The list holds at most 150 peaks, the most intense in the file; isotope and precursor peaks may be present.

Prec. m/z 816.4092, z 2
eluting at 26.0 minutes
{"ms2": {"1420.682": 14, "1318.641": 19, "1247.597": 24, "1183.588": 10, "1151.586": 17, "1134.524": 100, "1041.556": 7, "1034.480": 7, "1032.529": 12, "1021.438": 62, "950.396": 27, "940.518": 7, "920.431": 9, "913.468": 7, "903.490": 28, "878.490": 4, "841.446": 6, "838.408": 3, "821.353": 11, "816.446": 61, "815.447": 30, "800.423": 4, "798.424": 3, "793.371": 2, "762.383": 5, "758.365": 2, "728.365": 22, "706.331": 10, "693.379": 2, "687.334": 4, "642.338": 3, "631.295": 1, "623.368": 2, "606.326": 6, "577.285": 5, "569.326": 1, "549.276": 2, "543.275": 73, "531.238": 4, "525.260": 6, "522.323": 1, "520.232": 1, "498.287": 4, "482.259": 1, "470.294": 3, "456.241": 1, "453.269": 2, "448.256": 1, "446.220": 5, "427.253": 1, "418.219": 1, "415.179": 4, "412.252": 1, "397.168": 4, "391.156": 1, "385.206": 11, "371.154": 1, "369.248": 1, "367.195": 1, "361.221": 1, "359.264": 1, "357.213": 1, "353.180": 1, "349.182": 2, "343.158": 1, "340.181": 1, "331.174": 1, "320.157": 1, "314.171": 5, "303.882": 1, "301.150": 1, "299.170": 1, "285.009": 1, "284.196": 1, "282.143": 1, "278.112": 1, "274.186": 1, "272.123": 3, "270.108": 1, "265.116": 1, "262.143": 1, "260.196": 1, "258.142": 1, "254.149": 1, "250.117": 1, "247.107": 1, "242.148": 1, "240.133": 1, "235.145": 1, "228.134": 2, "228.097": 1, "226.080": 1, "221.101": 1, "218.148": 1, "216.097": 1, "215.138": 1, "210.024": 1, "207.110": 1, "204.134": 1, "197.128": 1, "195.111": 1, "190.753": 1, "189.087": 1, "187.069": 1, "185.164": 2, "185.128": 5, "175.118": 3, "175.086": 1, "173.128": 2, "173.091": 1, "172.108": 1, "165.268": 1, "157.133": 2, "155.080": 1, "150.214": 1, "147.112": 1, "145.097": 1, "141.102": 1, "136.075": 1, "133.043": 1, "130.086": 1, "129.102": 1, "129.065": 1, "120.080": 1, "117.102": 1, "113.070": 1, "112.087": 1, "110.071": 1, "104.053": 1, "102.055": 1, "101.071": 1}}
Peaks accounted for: imm E at 102.06, imm R-NH3 at 112.09, a2 at 157.13, y1 at 175.12, b2 at 185.13, int(AEA) at 272.12, y2 at 274.19, b3 at 314.17, a4 at 357.21, y3 at 361.22, b4-H2O at 367.20, int(AILA) at 369.25, b4 at 385.21, int(EAIL) at 427.25, a5 at 470.29, b5 at 498.29, y5 at 577.29, y6 at 706.33, y7 at 821.35, y8 at 950.40, y9 at 1021.44, y10 at 1134.52, y11 at 1247.60, y12 at 1318.64
Shortlist:
  LAEAILAEDESESVR: very strong, 99%
Monoisotopic mass: 1630.8050 Da | Share of listed intensity explained: 41% | Cleavages seen: 12 of 14 | Source protein: R3H domain-containing protein (PPAR00522_LOCUS5020, A0A7S0YCG1) | Measured neutral mass: 1630.804 Da

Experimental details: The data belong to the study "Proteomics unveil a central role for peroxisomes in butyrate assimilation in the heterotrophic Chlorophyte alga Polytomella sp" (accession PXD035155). Source organism: Polytomella sp. SAG 198.80. The sample: strain: SAG 198.80; material: cells; medium: HAP medium with acetate (1 gC/L); time: exponential growth phase. The proteins were cleaved with trypsin. Instrument of acquisition: Q Exactive HF.